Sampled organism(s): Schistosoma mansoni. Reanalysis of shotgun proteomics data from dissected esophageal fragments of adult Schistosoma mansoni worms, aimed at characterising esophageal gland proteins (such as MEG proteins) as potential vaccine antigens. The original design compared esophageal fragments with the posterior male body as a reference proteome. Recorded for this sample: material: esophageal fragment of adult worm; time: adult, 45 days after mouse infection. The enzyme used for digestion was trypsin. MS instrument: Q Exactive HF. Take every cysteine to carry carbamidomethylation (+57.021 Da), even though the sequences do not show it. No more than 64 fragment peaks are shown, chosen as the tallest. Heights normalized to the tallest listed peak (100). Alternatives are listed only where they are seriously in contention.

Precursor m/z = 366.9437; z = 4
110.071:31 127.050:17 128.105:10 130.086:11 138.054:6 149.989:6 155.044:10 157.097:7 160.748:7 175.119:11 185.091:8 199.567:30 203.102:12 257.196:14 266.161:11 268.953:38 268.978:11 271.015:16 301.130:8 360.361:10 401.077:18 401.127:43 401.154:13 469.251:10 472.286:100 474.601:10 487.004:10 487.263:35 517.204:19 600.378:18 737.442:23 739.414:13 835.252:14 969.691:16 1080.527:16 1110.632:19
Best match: GNTTEPQHKPTVR
ID confidence: high
Alternative assignments: n/a
Modified residues: none; Matched intensity: 30%; Bond coverage: 4 of 12; Residues the ladder does not order: G1-Q7, P10-V12
Assigned peaks:
110.071 31 immonium H
127.050 17 n/a
128.105 10 n/a
130.086 11 n/a
138.054 6 n/a
149.989 6 n/a
155.044 10 b2-NH3
157.097 7 n/a
160.748 7 n/a
175.119 11 y1
185.091 8 n/a
199.567 30 n/a
203.102 12 n/a
257.196 14 n/a
266.161 11 n/a
268.953 38 n/a
268.978 11 n/a
271.015 16 n/a
301.130 8 n/a
360.361 10 n/a
401.077 18 n/a
401.127 43 n/a
401.154 13 n/a
469.251 10 n/a
472.286 100 y4
474.601 10 n/a
487.004 10 n/a
487.263 35 n/a
517.204 19 n/a
600.378 18 y5
737.442 23 y6
739.414 13 n/a
835.252 14 n/a
969.691 16 n/a
1080.527 16 n/a
1110.632 19 n/a